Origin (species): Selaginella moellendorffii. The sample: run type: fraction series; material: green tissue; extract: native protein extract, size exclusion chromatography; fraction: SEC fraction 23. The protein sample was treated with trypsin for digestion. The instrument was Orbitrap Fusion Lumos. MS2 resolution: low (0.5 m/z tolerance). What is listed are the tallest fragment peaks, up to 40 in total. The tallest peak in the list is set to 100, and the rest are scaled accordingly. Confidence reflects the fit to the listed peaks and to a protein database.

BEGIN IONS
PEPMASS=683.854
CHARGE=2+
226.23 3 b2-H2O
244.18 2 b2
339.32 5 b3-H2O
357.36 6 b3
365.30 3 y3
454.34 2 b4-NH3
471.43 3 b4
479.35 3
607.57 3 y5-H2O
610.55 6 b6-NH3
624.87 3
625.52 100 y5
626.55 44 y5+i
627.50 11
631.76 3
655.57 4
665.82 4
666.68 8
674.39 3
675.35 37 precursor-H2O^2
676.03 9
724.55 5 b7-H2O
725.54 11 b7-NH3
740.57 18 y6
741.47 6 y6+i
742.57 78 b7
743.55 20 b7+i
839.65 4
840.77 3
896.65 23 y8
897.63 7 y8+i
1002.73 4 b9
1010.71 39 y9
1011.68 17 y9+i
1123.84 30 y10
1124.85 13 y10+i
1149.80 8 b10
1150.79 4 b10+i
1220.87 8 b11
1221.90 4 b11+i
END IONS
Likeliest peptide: DKLNGVDPYFAK
How sure: 0.99
PTMs: none | Theoretical neutral mass: 1365.6929 Da | Bond coverage: 8 of 11 | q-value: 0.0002 | Source protein: UDP-arabinopyranose mutase (RGP2-1, D8QNK1) | Position in protein: 310-321 | Residues whose order the peaks leave open: D1-K2, G5-V6, P8-Y9